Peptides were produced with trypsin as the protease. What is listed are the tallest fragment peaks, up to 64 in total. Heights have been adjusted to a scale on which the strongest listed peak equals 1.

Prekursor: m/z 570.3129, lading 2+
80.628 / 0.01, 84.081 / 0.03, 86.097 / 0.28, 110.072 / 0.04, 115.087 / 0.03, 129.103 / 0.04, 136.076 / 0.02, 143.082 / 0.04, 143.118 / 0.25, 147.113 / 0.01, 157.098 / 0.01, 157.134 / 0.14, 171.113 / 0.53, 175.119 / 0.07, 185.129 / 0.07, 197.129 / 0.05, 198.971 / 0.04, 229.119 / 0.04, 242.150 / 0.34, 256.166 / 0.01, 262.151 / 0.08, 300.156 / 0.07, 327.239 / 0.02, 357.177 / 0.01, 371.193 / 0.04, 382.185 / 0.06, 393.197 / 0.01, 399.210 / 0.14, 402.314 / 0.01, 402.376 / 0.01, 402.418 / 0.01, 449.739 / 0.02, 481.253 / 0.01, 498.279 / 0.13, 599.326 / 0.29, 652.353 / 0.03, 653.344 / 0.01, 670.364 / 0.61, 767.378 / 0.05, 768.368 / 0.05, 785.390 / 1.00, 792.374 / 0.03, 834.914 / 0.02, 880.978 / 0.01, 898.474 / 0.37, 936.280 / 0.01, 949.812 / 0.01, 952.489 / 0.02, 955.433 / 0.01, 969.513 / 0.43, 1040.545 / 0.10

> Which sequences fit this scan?
VAALDATVHSR (very high, 99%)

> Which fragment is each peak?
y1 175.119
y2 262.151
y3 399.210
y4 498.279
y5 599.326
y6 670.364
y7 785.390
y7(2+) 393.197
y8 898.474
y8(2+) 449.739
y9 969.513
y10 1040.545
b2 171.113
b3 242.150
y3-NH3 382.185
y4-NH3 481.253
y6-H2O 652.353
y7-H2O 767.378
y7-NH3 768.368
y9-NH3 952.489
a2 143.118
internal AA-CO 115.087
internal AA 143.082
internal AL-CO 157.134
internal AL 185.129
internal LD 229.119
internal AAL 256.166
internal ALD 300.156
internal AALD 371.193
immonium L/I 86.097
immonium H 110.072

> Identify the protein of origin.
protein disulfide-isomerase (A0A3Q0KSZ2), residues 199 to 209.

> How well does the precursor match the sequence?
Error +1.6 ppm vs. calculated m/z 570.3120.

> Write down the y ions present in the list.
y1, y2, y3, y4, y5, y6, y7, y8, y9 and y10.

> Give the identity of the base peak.
m/z 785.390 is assigned as y7, that is, the last 7 residues (DATVHSR), charge 1+.